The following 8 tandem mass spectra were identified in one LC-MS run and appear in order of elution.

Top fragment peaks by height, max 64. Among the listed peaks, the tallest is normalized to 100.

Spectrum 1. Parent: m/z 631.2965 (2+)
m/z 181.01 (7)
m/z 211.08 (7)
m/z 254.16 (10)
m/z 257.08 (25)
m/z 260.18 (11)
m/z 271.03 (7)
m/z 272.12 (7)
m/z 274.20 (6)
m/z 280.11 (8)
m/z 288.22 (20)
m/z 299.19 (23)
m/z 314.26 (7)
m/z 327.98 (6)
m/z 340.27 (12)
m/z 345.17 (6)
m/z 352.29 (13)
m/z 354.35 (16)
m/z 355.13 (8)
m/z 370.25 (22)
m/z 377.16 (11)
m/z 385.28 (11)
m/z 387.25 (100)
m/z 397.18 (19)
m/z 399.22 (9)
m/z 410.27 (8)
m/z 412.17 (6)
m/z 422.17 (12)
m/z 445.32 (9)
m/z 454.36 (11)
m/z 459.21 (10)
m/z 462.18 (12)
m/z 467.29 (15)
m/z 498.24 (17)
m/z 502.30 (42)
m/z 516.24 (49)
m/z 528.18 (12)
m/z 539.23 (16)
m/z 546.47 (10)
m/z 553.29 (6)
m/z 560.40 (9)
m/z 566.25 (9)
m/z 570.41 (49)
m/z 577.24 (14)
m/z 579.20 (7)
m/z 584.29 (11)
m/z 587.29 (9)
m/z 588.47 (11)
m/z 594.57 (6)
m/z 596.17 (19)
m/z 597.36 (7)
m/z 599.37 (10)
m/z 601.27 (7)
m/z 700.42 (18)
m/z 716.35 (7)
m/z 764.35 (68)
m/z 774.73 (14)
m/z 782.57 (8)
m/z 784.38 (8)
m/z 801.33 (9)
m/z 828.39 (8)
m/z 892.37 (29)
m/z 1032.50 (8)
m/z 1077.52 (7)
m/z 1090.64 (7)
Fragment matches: y3 +SHR at 399.22; y6 +MSM(+15.99) at 764.35; y7 +Q at 892.37; y9 +NA at 1077.52; y9(2+) at 539.23; b3 +AIN at 299.19; b4 +A at 370.25; b5 +Q at 498.24; b7 +MS at 716.35; b4-H2O at 352.29; a6 at 601.27
Proposed peptides:
1. AINAQMSM(+15.99)SHR (confidence 90%)
2. AINAQM(+15.99)SMSHR (confidence 10%)
Error: +6.4 ppm
Intensity explained: 23%

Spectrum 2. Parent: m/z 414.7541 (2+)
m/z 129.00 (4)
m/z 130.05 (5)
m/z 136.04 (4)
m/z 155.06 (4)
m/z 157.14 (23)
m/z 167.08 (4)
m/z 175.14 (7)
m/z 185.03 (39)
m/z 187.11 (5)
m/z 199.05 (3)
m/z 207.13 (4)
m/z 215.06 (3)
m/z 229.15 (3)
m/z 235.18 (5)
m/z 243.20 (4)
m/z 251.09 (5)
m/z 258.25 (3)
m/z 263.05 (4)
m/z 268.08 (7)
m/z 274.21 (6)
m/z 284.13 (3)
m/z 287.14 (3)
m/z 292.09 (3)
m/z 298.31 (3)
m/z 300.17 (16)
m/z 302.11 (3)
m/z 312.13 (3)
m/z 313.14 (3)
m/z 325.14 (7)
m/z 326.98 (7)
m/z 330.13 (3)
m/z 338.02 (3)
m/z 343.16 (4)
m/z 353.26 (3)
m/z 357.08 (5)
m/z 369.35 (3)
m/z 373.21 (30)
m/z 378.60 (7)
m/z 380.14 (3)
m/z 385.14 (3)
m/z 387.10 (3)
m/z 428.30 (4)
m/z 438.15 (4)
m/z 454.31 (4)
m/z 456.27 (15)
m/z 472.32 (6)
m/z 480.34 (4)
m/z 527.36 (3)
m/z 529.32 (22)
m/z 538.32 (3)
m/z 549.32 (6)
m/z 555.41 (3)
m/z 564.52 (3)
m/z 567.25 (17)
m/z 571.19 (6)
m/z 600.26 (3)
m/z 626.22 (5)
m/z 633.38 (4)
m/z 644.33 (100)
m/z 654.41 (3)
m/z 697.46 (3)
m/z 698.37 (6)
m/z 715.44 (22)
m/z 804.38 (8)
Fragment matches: y1 +R at 175.14; y2 +V at 274.21; y3 +V at 373.21; y4 +V at 472.32; y5 +G at 529.32; y6 +D at 644.33; y7 +A at 715.44; b2 +IA at 185.03; b3 +D at 300.17; b5 +GV at 456.27; b6 +V at 555.41; b7 +V at 654.41; y7-H2O at 697.46; y7-NH3 at 698.37; b2-H2O at 167.08; b5-H2O at 438.15; a5 at 428.30; a6 at 527.36; a2 or y1-H2O at 157.14
Proposed peptides:
1. IADGVVVR (confidence 99%)
Error: +8.6 ppm
Intensity explained: 62%

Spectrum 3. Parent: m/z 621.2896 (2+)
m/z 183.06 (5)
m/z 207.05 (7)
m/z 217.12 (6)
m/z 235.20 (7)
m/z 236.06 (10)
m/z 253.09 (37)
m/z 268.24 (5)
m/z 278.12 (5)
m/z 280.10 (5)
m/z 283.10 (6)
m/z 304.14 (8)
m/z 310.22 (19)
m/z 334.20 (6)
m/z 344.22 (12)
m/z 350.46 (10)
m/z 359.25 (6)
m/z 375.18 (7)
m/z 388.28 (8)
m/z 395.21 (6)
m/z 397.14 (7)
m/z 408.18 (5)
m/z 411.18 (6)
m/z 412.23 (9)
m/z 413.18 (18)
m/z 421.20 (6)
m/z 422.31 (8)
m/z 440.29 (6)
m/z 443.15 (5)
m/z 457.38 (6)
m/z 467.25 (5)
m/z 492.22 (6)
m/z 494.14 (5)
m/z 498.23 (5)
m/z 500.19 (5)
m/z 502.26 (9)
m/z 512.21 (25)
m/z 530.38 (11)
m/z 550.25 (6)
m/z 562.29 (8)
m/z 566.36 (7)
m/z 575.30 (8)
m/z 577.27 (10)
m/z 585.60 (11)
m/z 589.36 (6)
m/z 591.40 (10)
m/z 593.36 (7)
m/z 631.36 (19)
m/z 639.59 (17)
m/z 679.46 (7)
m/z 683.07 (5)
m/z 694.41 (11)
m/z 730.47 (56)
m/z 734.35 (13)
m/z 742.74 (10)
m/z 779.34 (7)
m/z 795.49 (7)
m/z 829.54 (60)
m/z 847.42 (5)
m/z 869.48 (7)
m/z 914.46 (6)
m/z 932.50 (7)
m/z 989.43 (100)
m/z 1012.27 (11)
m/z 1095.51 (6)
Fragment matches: y2 +YK at 310.22; y4 +GY at 530.38; y5 +T at 631.36; y6 +V at 730.47; y7 +V at 829.54; y8 +C(+57.02) at 989.43; b2 +DH at 253.09; b3 +C(+57.02) at 413.18; b4 +V at 512.21; b8 at 932.50; b9 +Y at 1095.51; b2-H2O at 235.20; b3-H2O at 395.21; b4-H2O at 494.14; b5-H2O at 593.36; b6-H2O at 694.41; b8-H2O at 914.46
Proposed peptides:
1. DHC(+57.02)VVTGYYK (confidence 99%)
Error: +8.0 ppm
Intensity explained: 53%

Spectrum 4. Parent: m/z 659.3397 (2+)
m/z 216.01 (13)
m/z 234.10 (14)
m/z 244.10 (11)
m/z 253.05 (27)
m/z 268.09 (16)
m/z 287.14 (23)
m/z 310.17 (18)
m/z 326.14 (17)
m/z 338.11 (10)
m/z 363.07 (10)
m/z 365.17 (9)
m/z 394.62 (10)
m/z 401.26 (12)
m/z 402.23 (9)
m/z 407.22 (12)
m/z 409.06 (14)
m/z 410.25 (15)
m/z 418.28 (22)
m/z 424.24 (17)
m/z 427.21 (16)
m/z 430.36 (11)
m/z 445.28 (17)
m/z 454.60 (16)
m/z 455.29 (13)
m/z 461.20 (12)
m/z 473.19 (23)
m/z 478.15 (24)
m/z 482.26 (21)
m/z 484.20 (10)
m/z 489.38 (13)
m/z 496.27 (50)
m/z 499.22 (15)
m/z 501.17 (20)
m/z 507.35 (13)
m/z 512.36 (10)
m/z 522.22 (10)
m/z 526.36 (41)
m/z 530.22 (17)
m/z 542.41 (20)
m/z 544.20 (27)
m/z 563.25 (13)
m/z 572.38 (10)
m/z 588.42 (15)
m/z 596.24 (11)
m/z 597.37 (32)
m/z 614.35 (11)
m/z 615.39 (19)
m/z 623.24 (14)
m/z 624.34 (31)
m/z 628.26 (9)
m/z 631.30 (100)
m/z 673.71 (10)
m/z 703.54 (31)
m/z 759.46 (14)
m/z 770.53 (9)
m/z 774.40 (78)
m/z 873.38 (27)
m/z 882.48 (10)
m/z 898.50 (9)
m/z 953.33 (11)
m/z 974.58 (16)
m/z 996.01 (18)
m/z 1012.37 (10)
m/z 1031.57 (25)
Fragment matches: y4 at 418.28; y5 +A at 489.38; y6 +V at 588.42; y7 +D at 703.54; y8 +A at 774.40; y9 +V at 873.38; y10 +T at 974.58; y11 +G at 1031.57; b3 +SGA at 216.01; b4 +A at 287.14; b6 +GT at 445.28; b7 +V at 544.20; b8 +A at 615.39; y4-NH3 at 401.26; b5-H2O at 326.14; b6-H2O at 427.21; b7-H2O at 526.36; b8-H2O at 597.37; b11-H2O at 882.48
Proposed peptides:
1. SGAAGTVADVAAAEK (confidence 99%)
Error: +5.8 ppm
Intensity explained: 38%

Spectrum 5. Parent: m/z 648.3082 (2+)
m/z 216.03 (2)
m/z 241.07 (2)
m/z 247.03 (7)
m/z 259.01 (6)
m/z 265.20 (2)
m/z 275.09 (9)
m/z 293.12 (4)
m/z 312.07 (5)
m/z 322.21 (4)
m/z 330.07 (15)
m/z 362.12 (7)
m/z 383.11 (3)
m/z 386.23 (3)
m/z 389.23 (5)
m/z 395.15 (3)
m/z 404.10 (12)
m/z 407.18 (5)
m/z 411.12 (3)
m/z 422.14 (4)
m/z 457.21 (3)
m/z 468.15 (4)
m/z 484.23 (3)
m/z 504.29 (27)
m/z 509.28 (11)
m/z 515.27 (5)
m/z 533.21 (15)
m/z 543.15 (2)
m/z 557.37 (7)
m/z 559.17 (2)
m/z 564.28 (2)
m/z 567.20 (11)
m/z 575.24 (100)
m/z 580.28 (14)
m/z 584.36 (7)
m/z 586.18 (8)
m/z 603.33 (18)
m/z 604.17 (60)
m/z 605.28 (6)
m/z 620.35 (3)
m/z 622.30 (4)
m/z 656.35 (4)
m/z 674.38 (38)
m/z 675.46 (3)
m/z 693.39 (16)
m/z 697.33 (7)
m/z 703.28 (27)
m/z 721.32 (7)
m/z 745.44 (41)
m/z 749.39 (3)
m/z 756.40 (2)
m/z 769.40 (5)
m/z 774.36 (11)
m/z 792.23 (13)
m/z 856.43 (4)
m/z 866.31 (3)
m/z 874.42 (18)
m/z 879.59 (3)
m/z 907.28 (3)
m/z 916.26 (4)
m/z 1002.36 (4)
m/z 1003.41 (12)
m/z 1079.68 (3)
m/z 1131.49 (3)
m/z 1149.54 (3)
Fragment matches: y3 +LEK at 389.23; y4 +D at 504.29; y5 +A at 575.24; y6 +V at 674.38; y7 +A at 745.44; y8 +E at 874.42; y9 +E at 1003.41; b2 +EY at 293.12; b3 +E at 422.14; b5 +EA at 622.30; b6 +V at 721.32; b7 +A at 792.23; b8 +D at 907.28; y5-H2O at 557.37; y6-H2O at 656.35; y8-H2O at 856.43; b2-H2O at 275.09; b3-H2O at 404.10; b4-H2O at 533.21; b5-H2O at 604.17; b6-H2O at 703.28; b7-H2O at 774.36; b9-H2O at 1002.36; b10-H2O at 1131.49; a2 at 265.20; a6 at 693.39; b5-H2O+i at 605.28; y6+i at 675.46
Proposed peptides:
1. EYEEAVADLEK (confidence 99%)
Error: +6.9 ppm
Intensity explained: 71%

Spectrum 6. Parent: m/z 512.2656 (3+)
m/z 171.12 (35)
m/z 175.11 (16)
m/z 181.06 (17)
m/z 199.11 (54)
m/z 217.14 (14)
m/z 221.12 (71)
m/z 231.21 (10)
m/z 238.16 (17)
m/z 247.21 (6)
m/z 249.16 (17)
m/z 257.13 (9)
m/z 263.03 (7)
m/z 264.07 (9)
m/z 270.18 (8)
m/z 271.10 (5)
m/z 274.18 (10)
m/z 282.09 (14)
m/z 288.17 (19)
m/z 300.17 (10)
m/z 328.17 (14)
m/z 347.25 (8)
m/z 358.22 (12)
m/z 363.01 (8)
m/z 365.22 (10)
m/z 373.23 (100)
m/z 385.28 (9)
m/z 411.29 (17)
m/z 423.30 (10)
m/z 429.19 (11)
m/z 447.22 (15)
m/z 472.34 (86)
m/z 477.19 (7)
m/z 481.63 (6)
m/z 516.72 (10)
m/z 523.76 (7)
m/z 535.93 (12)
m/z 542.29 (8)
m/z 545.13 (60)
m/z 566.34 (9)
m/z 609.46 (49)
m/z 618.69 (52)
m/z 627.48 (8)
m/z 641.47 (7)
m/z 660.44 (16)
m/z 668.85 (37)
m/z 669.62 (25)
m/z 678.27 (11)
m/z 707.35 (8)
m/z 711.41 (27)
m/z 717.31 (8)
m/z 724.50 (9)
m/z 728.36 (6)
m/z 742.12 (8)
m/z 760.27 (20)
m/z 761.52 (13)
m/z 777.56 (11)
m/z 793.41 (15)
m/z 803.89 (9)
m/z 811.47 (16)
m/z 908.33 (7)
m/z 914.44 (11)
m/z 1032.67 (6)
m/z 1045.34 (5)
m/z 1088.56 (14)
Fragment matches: y1 +R at 175.11; y2 +V at 274.18; y3 +V at 373.23; y4 +V at 472.34; y5 +H at 609.46; y6 +D at 724.50; y7 +S at 811.47; y9(2+) +GY at 516.72; y10 +G at 1088.56; y10(2+) at 545.13; y11(2+) +F at 618.69; y12(2+) +T at 668.85; y13(2+) +P at 717.31; b2 +TP at 199.11; b3 +T at 300.17; b4 +F at 447.22; y2-NH3 at 257.13; y6-NH3 at 707.35; y10-H2O(2+) at 535.93; b2-H2O at 181.06; b3-H2O at 282.09; b4-H2O at 429.19; b9-H2O at 908.33; a2 at 171.12; y7-H2O or b8-H2O at 793.41
Proposed peptides:
1. TPTFGGYSDHVVVR (confidence 99%)
Error: +11.3 ppm
Intensity explained: 58%
Protein's organism: Leishmania donovani

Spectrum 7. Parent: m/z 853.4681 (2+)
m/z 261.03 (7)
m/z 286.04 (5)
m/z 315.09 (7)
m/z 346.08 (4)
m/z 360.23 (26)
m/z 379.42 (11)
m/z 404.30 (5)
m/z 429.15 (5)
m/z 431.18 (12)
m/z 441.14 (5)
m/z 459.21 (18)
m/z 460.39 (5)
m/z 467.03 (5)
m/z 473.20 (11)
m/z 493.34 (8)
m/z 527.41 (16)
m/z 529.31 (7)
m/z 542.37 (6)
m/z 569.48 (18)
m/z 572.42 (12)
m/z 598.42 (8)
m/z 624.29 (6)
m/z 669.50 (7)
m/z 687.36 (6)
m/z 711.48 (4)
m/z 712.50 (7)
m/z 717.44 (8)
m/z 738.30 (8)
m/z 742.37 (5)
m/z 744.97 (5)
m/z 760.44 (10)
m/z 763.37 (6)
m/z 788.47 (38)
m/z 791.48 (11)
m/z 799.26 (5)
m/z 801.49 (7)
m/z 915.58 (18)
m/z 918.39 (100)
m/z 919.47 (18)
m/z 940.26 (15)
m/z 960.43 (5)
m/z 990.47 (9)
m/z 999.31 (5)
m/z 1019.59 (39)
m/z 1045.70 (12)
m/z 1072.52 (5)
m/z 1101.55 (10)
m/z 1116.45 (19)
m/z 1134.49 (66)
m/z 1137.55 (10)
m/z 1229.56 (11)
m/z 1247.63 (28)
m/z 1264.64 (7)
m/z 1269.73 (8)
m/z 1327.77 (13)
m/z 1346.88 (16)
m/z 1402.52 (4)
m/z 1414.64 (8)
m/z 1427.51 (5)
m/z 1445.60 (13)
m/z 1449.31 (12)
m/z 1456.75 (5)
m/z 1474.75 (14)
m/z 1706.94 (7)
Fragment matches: y3 +FGR at 379.42; y8 at 918.39; y9 +T at 1019.59; y10 +D at 1134.49; y11 +L at 1247.63; y11(2+) at 624.29; y12 +V at 1346.88; y13 +V at 1445.60; b2 +IF at 261.03; b3 +V at 360.23; b4 +V at 459.21; b5 +L at 572.42; b6 +D at 687.36; b7 +T at 788.47; b12 at 1327.77; b13 +F at 1474.75; y10-H2O at 1116.45; y11-H2O at 1229.56; b4-H2O at 441.14; b6-H2O at 669.50; b13-H2O at 1456.75; a4 at 431.18; a7 at 760.44; b4+i at 460.39; y8+i at 919.47
Proposed peptides:
1. IFVVLDTPDDVLFGR (confidence 99%)
Error: +7.6 ppm
Intensity explained: 62%

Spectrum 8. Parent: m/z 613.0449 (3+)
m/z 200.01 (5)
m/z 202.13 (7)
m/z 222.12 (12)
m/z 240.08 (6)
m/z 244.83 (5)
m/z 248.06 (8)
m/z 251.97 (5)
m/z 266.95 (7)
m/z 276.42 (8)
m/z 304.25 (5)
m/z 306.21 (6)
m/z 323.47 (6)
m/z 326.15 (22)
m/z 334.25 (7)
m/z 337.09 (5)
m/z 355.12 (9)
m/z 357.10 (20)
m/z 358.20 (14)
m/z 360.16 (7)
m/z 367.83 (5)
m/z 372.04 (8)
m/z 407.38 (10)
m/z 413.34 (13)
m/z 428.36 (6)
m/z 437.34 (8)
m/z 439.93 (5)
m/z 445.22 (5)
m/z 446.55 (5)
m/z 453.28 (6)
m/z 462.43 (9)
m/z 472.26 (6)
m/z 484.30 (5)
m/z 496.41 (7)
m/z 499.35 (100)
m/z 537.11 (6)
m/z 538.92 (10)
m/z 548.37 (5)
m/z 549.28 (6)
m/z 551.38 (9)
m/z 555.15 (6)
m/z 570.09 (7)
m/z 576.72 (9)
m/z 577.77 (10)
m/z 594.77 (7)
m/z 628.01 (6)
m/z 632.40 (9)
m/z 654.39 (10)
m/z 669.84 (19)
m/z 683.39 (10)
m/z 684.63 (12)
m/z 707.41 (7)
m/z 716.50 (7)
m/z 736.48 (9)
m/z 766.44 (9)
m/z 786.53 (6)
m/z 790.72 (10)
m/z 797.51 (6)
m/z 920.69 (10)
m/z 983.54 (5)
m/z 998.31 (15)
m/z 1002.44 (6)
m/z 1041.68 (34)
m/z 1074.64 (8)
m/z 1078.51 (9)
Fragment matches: y4 at 499.35; y6 +AI at 683.39; b3 +IVF at 360.16; b10 at 1041.68; b11(2+) +L at 577.77; b13(2+) +AI at 669.84; b15-H2O(2+) at 766.44
Proposed peptides:
1. IVFLQNLGGVLAIPNIR (confidence 90%)
Error: +7.8 ppm
Intensity explained: 29%
Protein's organism: Leishmania donovani

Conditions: The sample was taken from Leishmania donovani. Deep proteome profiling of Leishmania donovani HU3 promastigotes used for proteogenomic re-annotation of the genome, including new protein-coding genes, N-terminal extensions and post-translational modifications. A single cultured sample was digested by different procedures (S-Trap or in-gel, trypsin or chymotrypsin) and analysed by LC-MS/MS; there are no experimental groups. Mid-log promastigotes lysed in SDS/urea buffer; S-Trap trypsin digestion or short-run SDS-PAGE in-gel digestion with trypsin or chymotrypsin; C18 desalting; nanoLC (180 min gradient, C18) on LTQ-Orbitrap Velos Pro, top-20 DDA with dynamic exclusion. The digesting enzyme was trypsin. The mass spectrometer used for acquisition was LTQ Orbitrap Velos. Fragment tolerance: 0.5 m/z.